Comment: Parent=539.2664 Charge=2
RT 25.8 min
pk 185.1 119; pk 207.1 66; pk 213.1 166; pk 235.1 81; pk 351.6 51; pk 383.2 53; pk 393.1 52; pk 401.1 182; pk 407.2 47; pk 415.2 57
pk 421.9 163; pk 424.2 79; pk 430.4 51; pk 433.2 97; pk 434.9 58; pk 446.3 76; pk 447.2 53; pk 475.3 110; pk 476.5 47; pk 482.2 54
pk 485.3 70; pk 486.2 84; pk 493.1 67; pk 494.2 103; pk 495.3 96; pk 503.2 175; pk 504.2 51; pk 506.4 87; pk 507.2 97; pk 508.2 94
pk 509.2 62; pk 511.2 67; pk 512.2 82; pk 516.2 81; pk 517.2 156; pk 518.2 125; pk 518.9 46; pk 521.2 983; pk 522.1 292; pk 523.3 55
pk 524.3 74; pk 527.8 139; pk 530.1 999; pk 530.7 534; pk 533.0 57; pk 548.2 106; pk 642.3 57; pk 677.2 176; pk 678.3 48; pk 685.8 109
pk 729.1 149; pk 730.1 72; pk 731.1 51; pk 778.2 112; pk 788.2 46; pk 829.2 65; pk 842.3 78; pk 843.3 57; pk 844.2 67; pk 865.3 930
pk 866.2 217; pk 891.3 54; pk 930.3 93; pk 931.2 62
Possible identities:
* VLSTEM(+15.99)PER: high, 99%
Modifications: oxidation on M6; Mass error: +1.0 ppm; Bonds covered: 3 of 8; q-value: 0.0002; Measured neutral mass: 1076.518 Da; Order taken from the database: V1-L2, T4-E5, M6-R9
Explained peaks:
y4+ 548.2
y6+ +TE 778.2
y7+ +S 865.3
y7++ 433.2
b2+ +VL 213.1
b5-H2O+ 512.2
a2+ 185.1
y3+ or b4+ 401.1
y5+ or b6+ 677.2
precursor-H2O++ 530.1
y7+ isotope 866.2

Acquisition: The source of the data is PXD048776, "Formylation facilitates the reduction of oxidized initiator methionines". The origin of the sample is Escherichia coli. Protease: trypsin. Fragmentation technique: CID. Low-resolution MS/MS; allow 0.5 m/z on fragment masses.